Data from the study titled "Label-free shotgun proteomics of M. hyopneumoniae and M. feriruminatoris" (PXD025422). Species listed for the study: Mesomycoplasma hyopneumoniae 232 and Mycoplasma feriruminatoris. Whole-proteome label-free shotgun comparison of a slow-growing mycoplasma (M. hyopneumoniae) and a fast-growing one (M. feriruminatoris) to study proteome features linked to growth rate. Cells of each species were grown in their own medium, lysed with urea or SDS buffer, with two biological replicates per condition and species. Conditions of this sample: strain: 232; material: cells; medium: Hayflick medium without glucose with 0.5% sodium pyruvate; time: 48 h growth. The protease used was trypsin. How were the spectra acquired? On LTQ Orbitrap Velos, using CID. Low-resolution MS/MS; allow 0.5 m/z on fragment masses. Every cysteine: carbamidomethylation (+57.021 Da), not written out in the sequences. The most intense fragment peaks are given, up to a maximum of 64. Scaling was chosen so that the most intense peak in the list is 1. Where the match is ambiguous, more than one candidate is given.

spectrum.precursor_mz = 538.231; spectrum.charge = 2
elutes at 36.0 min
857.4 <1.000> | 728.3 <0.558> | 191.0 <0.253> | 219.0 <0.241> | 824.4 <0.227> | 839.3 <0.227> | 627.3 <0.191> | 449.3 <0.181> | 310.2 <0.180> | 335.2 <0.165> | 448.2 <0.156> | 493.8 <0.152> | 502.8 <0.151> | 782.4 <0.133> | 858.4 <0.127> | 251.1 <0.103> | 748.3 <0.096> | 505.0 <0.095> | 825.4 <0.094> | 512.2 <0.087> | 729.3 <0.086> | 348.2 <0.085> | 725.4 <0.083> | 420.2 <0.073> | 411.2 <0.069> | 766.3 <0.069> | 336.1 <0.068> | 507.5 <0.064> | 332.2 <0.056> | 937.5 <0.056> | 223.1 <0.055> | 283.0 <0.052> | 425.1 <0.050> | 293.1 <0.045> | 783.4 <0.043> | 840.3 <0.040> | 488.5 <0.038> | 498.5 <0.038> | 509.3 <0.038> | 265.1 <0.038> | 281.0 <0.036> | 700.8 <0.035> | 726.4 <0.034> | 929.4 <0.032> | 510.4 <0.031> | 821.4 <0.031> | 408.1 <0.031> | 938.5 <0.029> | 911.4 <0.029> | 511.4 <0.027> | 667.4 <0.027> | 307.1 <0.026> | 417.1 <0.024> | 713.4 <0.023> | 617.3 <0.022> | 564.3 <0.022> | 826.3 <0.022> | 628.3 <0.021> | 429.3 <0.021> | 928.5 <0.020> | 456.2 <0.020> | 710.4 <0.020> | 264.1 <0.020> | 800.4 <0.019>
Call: AFETDSDYK [99%]
PTMs: none
Chemical formula: C47H66N10O19
Matched intensity: 64%
Backbone bonds with an ion: 8 of 8
Protein's organism: Mesomycoplasma hyopneumoniae
Peptide ends: one end was not made by the enzyme
Fragment ions: a2 (191.0); b2 (219.0); y2-NH3 (293.1); y2 (310.2); b3 (348.2); y3-NH3 (408.1); y3 (425.1); y7++ (429.3); b4 (449.3); y8-H2O++ (493.8); y8++ (502.8); y4 (512.2); b5 (564.3); y5 (627.3); y5 isotope (628.3); y6-H2O (710.4); y6 (728.3); y6 isotope (729.3); b7-H2O (748.3); b7 (766.3); y7-H2O (839.3); y7 (857.4); y7 isotope (858.4); b8-H2O (911.4); b8 (929.4)